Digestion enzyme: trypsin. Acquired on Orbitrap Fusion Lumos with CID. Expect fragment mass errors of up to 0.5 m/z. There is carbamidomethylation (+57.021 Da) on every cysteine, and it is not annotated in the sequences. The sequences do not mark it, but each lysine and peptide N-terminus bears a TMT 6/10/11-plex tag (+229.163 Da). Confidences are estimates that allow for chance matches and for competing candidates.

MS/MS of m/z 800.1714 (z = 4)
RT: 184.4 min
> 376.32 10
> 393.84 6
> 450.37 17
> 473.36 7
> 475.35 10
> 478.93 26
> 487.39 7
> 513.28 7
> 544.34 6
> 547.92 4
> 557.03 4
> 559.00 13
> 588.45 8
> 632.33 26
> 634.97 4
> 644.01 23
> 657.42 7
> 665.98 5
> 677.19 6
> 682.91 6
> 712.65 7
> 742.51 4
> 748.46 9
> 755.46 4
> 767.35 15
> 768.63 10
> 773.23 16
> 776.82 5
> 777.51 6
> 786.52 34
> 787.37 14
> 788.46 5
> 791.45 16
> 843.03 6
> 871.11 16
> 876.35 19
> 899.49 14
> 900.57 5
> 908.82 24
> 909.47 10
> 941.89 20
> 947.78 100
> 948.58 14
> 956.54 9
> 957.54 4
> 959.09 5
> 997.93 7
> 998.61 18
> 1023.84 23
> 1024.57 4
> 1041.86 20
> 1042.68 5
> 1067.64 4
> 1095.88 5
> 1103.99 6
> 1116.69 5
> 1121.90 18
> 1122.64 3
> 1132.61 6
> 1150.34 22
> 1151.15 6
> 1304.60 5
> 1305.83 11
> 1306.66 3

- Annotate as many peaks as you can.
  376.32 y1 +K
475.35 y2 +V
588.45 y3 +L
1024.57 y7
712.65 y11²⁺
632.33 y15³⁺
1041.86 y17²⁺ +ST
1121.90 y18²⁺ +C
748.46 y18³⁺
1150.34 y19²⁺ +G
767.35 y19³⁺
544.34 b4
657.42 b5 +I
786.52 b6 +E
899.49 b7 +L
450.37 b7²⁺
956.54 b8 +G
478.93 b8²⁺
1116.69 b9 +C
559.00 b9²⁺
1304.60 b11 +ST
959.09 b17²⁺
1305.83 b23²⁺
947.78 y15²⁺ or y24³⁺
787.37 b6 M+1
900.57 b7 M+1
957.54 b8 M+1

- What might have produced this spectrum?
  {"AGADIELGCSTPLMEAAQEGHLELVK": 0.99}

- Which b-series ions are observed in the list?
  b4, b5, b6, b7, b8, b9, b11, b17 and b23.

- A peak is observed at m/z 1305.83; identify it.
  m/z 1305.83 is b23²⁺: the first 23 residues (AGADIELGCSTPLMEAAQEGHLE), charge 2+.

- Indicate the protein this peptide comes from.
  Ankyrin repeat domain-containing protein 17 (ANKRD17, O75179), residues 556 to 581.